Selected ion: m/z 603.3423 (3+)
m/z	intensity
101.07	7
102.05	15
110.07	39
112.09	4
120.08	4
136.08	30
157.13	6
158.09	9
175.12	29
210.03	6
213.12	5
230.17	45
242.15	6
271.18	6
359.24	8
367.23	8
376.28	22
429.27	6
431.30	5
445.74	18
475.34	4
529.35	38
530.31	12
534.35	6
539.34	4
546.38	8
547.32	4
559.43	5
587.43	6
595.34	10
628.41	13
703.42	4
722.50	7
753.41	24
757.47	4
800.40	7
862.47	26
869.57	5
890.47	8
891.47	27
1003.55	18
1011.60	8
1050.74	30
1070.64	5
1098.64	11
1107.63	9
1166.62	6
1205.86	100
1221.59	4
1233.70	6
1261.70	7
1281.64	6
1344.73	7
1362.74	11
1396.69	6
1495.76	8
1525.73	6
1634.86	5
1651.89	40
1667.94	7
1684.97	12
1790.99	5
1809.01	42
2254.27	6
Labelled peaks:
112.09: imm R-NH3
120.08: imm F
136.08: imm Y
158.09: y1-NH3
175.12: y1
230.17: tag ion
547.32: y5
559.43: a1
587.43: b1
722.50: a2
869.57: a3
1011.60: b4
1070.64: a5
1098.64: b5
1221.59: y10
1233.70: a6
1261.70: b6
1344.73: b7-H2O
1362.74: b7
Proposed sequence: [+229.1629]-K[+229.1629]YFNSYTLTGR
Estimated probability: 0.99
Mods: a TMT 6/10/11-plex tag on the N-terminus and a TMT 6/10/11-plex tag on K1; Chemical formula: C78[13C]8H132N18[15N]2O22; Theoretical neutral mass: 1807.0034 Da; Error: +0.9 ppm; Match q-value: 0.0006; Species: Homo sapiens; Precursor neutral mass: 1807.005 Da; Order not fixed by the main ion series: Y2-N4, L8-G10

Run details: Biological source: Homo sapiens. Sample details: material: esophageal biopsy; multiplexed: Barrett's esophagus, paired adjacent normal and non-Barrett's control biopsies. Peptides were produced with trypsin as the protease. Instrument | Q Exactive HF-X. Where isotope peaks gave a fragment's charge, it was converted to its singly charged m/z.